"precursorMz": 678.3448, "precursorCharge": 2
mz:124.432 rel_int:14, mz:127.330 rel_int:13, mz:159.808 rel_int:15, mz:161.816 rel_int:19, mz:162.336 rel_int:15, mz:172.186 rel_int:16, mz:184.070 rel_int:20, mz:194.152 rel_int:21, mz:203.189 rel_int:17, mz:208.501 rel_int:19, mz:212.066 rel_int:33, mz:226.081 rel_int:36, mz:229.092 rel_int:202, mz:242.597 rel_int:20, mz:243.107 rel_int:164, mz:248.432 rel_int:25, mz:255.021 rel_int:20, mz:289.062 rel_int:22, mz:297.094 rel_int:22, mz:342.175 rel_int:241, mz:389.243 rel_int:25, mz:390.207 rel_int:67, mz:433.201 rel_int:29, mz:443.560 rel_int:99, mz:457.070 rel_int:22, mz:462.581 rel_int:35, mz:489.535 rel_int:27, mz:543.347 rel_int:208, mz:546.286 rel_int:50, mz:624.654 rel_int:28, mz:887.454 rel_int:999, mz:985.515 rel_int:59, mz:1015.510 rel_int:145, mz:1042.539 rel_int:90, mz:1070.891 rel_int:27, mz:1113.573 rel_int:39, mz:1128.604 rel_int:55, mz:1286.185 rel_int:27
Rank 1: NQAGPETDPSLVK
Probability correct: 0.90
Formula: C57H94N16O22 | Error: +1.6 ppm | Share of listed intensity explained: 20% | Backbone bonds with an ion: 4 of 12 | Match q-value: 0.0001 | Measured neutral mass: 1354.675 Da
Fragment annotation: 543.347: y5 | 243.107: b2 | 1042.539: y10 | 985.515: y9 | 1113.573: y11 | 226.081: b2-NH3

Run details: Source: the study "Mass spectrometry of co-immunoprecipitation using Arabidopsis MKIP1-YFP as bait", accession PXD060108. Sample source (organism): Arabidopsis thaliana. Conditions of this sample: strain: Col-0; extract: anti-YFP co-immunoprecipitate. Digested with trypsin. Acquisition was done on Q Exactive. Multiply charged fragments may be listed at their singly charged m/z, since the data were charge-deconvoluted.